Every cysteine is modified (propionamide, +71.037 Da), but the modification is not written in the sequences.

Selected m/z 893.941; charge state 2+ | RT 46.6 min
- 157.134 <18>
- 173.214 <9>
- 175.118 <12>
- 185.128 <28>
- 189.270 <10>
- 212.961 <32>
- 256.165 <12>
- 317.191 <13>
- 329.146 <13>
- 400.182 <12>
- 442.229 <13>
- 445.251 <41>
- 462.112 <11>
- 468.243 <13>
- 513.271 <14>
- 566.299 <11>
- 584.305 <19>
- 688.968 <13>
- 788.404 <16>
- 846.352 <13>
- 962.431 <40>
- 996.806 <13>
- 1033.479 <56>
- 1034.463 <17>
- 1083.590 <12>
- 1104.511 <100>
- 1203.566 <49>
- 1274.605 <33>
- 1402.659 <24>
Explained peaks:
a2	157.134
y1	175.118
b2	185.128
b3	256.165
y3	317.191
int. AAEG	329.146
b5	442.229
y5	445.251
b6	513.271
b7-H2O	566.299
b7	584.305
y8	788.404
y9	962.431
y10	1033.479
y11	1104.511
y12	1203.566
y13	1274.605
y15	1402.659
Best hit: LAAEGAAVAACDLDGAAAR (confidence 99%)
Elemental formula: C73H123N23O27S; Calculated mass: 1785.8679 Da; Cleavages seen: 13 of 18; Protein: (3R)-3-hydroxyacyl-CoA dehydrogenase (HSD17B8, A0AAF6DLJ3); Position in protein: 29-47; Protein's organism: Bos taurus; Measured neutral mass: 1785.867 Da; Order not shown by the fragments: L1-A2, D12-D14, G15-A16

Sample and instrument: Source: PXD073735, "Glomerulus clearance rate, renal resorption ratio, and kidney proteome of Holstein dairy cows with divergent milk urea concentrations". The sample derives from Bos taurus. The peptides come from proteins digested with trypsin. Mass spectrometer used: Q Exactive HF.